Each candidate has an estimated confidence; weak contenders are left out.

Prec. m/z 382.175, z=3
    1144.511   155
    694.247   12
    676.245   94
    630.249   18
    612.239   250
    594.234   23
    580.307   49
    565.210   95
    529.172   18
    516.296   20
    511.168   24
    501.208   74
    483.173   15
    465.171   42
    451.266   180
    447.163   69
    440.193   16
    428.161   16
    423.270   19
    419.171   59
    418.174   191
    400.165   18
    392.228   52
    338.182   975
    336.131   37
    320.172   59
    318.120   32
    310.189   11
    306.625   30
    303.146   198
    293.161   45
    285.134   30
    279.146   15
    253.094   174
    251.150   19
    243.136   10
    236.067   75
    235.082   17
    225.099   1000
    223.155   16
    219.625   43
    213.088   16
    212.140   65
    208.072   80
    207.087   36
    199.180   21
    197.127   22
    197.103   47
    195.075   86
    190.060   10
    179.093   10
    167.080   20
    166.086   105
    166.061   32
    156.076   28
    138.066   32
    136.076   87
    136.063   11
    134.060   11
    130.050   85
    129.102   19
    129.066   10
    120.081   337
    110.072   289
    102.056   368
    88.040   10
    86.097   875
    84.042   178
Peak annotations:
L/I immonium 86.097
D immonium 88.040
E immonium 102.056
H immonium 110.072
F immonium 120.081
y1 166.086
a2 197.103
b2-H2O 207.087
int HI-CO 223.155
b2 225.099
int LE 243.136
int HI 251.150
int DH 253.094
y2-H2O 285.134
y2 303.146
a3 310.189
b3-H2O 320.172
b3 338.182
y3-H2O 400.165
y3 418.174
a4 423.270
b4 451.266
y4-CH4SO 501.208
int EM(ox)DH 529.172
y4 565.210
b5 580.307
y5-CH4SO 630.249
y5-H2O 676.245
y5 694.247
prec 1144.511
Best hit: SHILEM(ox)DHF
Match confidence: secure
Modifications: oxidation on M6; Chemical formula: C50H73N13O16S; Theoretical neutral mass: 1143.5019 Da; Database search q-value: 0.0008; Precursor neutral mass: 1143.503 Da; Order not shown by the fragments: S1-H2

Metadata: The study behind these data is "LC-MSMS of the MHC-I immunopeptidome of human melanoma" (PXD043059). Taxonomy: Homo sapiens. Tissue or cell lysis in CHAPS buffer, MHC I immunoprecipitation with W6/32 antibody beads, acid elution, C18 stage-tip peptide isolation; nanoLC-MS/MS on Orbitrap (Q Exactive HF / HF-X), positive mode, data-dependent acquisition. Sample conditions: extract: MHC class I immunoprecipitated peptides. No enzymatic digestion preceded the measurement of these peptides.